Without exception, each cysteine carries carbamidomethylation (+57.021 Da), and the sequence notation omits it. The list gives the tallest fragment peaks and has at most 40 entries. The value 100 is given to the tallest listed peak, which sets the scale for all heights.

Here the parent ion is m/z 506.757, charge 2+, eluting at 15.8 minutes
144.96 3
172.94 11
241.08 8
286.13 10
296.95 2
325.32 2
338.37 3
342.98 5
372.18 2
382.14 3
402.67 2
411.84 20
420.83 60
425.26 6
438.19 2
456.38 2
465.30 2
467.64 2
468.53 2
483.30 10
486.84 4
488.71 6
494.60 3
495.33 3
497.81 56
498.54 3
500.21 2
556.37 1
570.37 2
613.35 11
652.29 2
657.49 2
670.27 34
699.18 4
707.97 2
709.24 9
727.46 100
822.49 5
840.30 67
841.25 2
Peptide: TALGGTSSYR (confidence 99%)
PTMs: none
Chemical formula: C42H69N13O16
Monoisotopic mass: 1011.4985 Da
Matched intensity: 88%
Backbone bonds with an ion: 6 of 9
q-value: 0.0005
Measured neutral mass: 1011.499 Da
Order not shown by the fragments: T6-S7, S8-R10
Fragment annotation: 144.96 a(2), 172.94 b(2), 286.13 b(3), 342.98 b(4), 382.14 b(5)-H2O, 411.84 y(8)-H2O^2+, 420.83 y(8)^2+, 425.26 y(3), 456.38 y(9)^2+, 483.30 b(6)-H2O, 497.81 prec-H2O^2+, 613.35 y(5), 652.29 y(6)-H2O, 670.27 y(6), 709.24 y(7)-H2O, 727.46 y(7), 822.49 y(8)-H2O, 840.30 y(8), 841.25 y(8) isotope

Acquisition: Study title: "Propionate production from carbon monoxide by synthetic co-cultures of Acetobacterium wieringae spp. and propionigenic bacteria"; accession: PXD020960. Organisms in this study: Acetobacterium wieringae and Anaerotignum neopropionicum DSM 3847. Recorded for this sample: strain: Acetobacterium wieringae strain JM + Anaerotignum neopropionicum DSM 3847; material: cell pellet; treatment: carbon monoxide with 20 mM acetate; medium: basal medium with 1 mM formate, 0.1 g/L yeast extract, 20 mM acetate, CO/N2/CO2 (50:30:20) headspace; time: day 15; extract: SDS lysate, in-gel trypsin digest; fraction: gel slice 3. Cleaved with trypsin. Peptides were fragmented with CID and the spectra were recorded on LTQ Orbitrap. Fragments were measured at unit resolution, so match them within 0.5 m/z.